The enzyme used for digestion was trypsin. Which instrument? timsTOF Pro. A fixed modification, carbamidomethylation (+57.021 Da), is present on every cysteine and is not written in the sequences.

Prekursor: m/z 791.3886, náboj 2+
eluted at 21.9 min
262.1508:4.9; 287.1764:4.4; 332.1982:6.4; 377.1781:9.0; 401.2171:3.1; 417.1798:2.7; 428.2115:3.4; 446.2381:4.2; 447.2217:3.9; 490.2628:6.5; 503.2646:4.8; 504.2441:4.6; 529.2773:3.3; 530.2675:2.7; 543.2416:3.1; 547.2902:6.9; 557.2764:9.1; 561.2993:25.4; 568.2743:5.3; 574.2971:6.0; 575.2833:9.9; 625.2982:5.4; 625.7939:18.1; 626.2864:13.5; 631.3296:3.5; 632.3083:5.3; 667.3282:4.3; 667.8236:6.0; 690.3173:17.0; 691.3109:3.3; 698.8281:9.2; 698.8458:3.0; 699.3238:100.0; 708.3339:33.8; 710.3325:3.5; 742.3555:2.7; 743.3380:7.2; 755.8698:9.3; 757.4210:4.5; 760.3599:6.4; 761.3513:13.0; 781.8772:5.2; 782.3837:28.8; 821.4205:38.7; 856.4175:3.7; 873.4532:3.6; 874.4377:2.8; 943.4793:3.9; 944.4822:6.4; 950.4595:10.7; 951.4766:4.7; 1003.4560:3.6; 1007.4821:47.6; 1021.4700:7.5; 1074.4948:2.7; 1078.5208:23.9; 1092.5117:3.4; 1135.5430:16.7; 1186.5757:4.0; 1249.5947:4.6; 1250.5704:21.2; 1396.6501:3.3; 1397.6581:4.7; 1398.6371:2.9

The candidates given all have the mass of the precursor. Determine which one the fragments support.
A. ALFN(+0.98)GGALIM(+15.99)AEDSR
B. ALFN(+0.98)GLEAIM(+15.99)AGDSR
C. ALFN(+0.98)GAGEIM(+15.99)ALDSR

C, which is ALFN(+0.98)GAGEIM(+15.99)ALDSR.

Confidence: 0.99
Fragment matches:
| m/z | ion |
|---|---|
| 262.1508 | y2 |
| 332.1982 | b3 |
| 377.1781 | y3 |
| 447.2217 | b4 |
| 490.2628 | y4 |
| 504.2441 | b5 |
| 547.2902 | a6 |
| 557.2764 | b6-H2O |
| 561.2993 | y5 |
| 568.2743 | y11^2+ |
| 575.2833 | b6 |
| 625.7939 | y12^2+ |
| 632.3083 | b7 |
| 667.3282 | y13-CH4SO^2+ |
| 667.8236 | y13-CH4SO^2+ isotope |
| 690.3173 | y6-H2O |
| 691.3109 | y6-NH3 |
| 699.3238 | y13^2+ |
| 708.3339 | y6 |
| 743.3380 | b8-H2O |
| 755.8698 | y14^2+ |
| 757.4210 | y7-CH4SO |
| 761.3513 | b8 |
| 782.3837 | prec-H2O^2+ |
| 821.4205 | y7 |
| 856.4175 | b9-H2O |
| 874.4377 | b9 |
| 943.4793 | y9-CH4SO |
| 950.4595 | y8 |
| 1003.4560 | b10-H2O |
| 1007.4821 | y9 |
| 1021.4700 | b10 |
| 1074.4948 | b11-H2O |
| 1078.5208 | y10 |
| 1092.5117 | b11 |
| 1135.5430 | y11 |
| 1186.5757 | y12-CH4SO |
| 1250.5704 | y12 |
| 1397.6581 | y13 |